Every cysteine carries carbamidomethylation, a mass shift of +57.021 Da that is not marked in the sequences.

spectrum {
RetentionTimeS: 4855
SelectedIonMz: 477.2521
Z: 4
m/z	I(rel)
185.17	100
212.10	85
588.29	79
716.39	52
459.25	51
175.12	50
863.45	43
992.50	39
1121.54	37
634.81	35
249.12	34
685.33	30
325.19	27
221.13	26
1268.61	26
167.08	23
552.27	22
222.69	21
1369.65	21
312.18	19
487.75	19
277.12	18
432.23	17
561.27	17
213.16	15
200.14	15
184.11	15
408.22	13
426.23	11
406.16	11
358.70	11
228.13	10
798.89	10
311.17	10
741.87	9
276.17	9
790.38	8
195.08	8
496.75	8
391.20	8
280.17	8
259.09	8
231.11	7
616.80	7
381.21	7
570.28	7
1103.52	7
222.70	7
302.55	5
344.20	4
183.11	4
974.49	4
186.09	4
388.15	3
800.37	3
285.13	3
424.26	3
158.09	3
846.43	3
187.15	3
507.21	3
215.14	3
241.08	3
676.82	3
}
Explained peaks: 175.12 -> y1 | 312.18 -> y2 | 459.25 -> y3 | 588.29 -> y4 | 716.39 -> y5 | 358.70 -> y5(2+) | 863.45 -> y6 | 432.23 -> y6(2+) | 992.50 -> y7 | 496.75 -> y7(2+) | 1121.54 -> y8 | 561.27 -> y8(2+) | 1268.61 -> y9 | 634.81 -> y9(2+) | 1369.65 -> y10 | 685.33 -> y10(2+) | 741.87 -> y11(2+) | 798.89 -> y12(2+) | 213.16 -> b2 | 424.26 -> b4 | 158.09 -> y1-17 | 570.28 -> y4-18 | 846.43 -> y6-17 | 974.49 -> y7-18 | 487.75 -> y7-18(2+) | 1103.52 -> y8-18 | 552.27 -> y8-18(2+) | 676.82 -> y10-17(2+) | 790.38 -> y12-17(2+) | 185.17 -> a2 | 184.11 -> internal PN-28 | 187.15 -> internal LT-28 | 200.14 -> internal NL-28 | 212.10 -> internal PN | 215.14 -> internal LT | 221.13 -> internal TF-28 | 228.13 -> internal NL | 231.11 -> internal TF-18 | 241.08 -> internal EE-18 | 249.12 -> internal TF | 259.09 -> internal EE | 276.17 -> internal FK | 277.12 -> internal FE | 285.13 -> internal FH | 325.19 -> internal IPN | 388.15 -> internal FEE-18 | 406.16 -> internal FEE | 426.23 -> internal PNLT | 507.21 -> internal TFEE
Call: VIPNLTFEEFKEFHR, probability 99%
Chemical formula: C90H132N22O24
Calculated monoisotopic mass: 1904.9785 Da
Bonds covered: 13 of 14
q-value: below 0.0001
From protein: Peptidase M16C associated domain-containing protein (KK1_033364, A0A151RRD0)
Location: 310-324
Protein's organism: Cajanus cajan
Order not fixed by the main ion series: V1-I2

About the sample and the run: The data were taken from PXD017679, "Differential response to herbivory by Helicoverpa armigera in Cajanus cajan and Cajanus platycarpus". The sample originates from Cajanus cajan. The sample: material: leaf. The protease here was trypsin. Run on Q Exactive HF.